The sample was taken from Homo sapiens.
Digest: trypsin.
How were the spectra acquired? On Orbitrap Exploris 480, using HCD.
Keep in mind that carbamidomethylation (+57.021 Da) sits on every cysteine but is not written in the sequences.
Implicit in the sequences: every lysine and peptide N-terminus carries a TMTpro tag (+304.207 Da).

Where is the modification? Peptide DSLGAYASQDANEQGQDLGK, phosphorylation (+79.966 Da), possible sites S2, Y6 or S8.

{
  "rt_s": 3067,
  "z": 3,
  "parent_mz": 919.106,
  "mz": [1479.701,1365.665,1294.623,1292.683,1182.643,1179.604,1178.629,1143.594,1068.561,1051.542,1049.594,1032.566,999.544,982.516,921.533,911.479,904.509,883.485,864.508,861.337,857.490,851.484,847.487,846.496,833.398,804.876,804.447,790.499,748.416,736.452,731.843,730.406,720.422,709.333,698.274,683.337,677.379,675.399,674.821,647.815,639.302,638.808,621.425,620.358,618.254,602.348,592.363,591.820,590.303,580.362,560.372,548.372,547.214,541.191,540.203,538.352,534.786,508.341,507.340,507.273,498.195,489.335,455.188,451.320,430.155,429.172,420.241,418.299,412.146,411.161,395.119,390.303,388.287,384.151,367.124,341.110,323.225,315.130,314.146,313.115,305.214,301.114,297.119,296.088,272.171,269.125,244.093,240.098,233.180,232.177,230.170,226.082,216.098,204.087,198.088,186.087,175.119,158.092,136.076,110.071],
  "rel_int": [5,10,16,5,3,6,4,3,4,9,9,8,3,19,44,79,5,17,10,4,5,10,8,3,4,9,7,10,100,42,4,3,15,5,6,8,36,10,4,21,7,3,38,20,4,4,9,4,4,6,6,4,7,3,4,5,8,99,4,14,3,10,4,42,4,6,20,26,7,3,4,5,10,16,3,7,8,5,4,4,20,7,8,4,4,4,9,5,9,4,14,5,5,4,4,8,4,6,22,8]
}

b6 at 911.479 and b7 at 982.516: consistent with S8, not with Y6. Agreement with b4 at 677.379, b5 at 748.416 and b6 at 911.479 is found for S8 but not for S2. The modification sits at S8, so the peptide is DSLGAYAS[+79.9663]QDANEQGQDLGK.

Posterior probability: 99%
Explained peaks: 136.076 Imm-Y, 158.092 internal AN-28, 186.087 internal AN, 216.098 internal QD-28, 244.093 internal QD, 301.114 internal DAN, 305.214 intact tag, 314.146 internal QGQ, 315.130 internal QDA, 420.241 b1, 429.172 internal QDAN, 430.155 internal DANE, 451.320 y1, 507.273 b2, 508.341 y2, 592.363 a3, 602.348 b3-18, 620.358 b3, 621.425 y3, 677.379 b4, 720.422 a5, 730.406 b5-18, 736.452 y4, 748.416 b5, 846.496 y5-18, 847.487 y5-17, 864.508 y5, 883.485 a6, 904.509 y6-17, 911.479 b6, 921.533 y6, 982.516 b7, 1032.566 y7-17, 1049.594 y7, 1051.542 b8-98, 1178.629 y8, 1179.604 b9-98, 1292.683 y9, 1294.623 b10-98, 1365.665 b11-98, 1479.701 b12-98